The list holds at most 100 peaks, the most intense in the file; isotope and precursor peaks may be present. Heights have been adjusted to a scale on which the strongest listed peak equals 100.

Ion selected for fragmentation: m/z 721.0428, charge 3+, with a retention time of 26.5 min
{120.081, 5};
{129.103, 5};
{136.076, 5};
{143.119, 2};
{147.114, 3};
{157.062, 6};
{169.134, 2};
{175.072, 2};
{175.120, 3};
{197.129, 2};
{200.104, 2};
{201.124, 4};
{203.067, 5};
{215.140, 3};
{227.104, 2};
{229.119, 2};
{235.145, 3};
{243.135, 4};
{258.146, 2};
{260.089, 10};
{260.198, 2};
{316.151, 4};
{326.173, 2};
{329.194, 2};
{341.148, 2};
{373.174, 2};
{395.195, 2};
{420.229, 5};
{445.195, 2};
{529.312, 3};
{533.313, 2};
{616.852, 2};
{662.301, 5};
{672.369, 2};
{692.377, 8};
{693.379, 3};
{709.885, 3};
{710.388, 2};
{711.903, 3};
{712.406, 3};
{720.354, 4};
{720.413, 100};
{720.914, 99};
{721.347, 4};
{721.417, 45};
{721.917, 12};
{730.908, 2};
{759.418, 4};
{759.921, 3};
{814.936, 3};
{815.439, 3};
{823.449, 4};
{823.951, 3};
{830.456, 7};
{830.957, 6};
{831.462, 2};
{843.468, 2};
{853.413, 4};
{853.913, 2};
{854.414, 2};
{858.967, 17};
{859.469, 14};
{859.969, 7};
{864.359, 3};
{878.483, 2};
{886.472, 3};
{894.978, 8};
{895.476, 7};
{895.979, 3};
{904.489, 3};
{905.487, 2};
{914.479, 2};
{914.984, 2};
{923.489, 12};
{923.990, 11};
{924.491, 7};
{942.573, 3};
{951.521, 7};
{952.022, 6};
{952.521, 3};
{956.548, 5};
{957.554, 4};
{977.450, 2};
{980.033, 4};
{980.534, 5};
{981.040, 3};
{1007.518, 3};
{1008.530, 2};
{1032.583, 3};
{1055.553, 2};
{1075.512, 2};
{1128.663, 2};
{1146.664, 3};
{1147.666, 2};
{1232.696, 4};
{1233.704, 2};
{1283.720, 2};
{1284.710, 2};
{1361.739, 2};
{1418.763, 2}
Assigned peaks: y1 +K = 147.11 | y2 +L = 260.20 | y3 +C(cam) = 420.23 | y4 +I = 533.31 | y7 +EEL = 904.49 | y8 +K = 1032.58 | y10 +SL = 1232.70 | y10++ = 616.85 | y11 +E(cam) = 1418.76 | y11++ = 709.89 | y12++ +V = 759.42 | y13++ +Q = 823.45 | y14++ +A = 858.97 | y15++ +E = 923.49 | y16++ +L = 980.03 | b2 +SD = 203.07 | b3 +L = 316.15 | b4 +E = 445.20 | y1-H2O = 129.10 | y7-H2O = 886.47 | y13-NH3++ = 814.94 | y15-H2O++ = 914.48 | y15-NH3++ = 914.98 | a2 = 175.07 | internal VE(cam)S = 373.17 | y11++ isotope = 710.39 | y12++ isotope = 759.92 | y13-NH3++ isotope = 815.44 | y13++ isotope = 823.95 | y14++ isotope = 859.47 | y14++ 2nd isotope = 859.97 | y7 isotope = 905.49 | y15++ isotope = 923.99 | y15++ 2nd isotope = 924.49 | y16++ isotope = 980.53 | y16++ 2nd isotope = 981.04 | y10 isotope = 1233.70
What it could be:
- SDLEAQVE(cam)SLKEELIC(cam)LK (uncertain)
- SDLEAQVE(cam)SLKEELLC(cam)LK (uncertain)

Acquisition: Enzyme: trypsin. Recorded with HCD fragmentation (instrument: Orbitrap Fusion Lumos).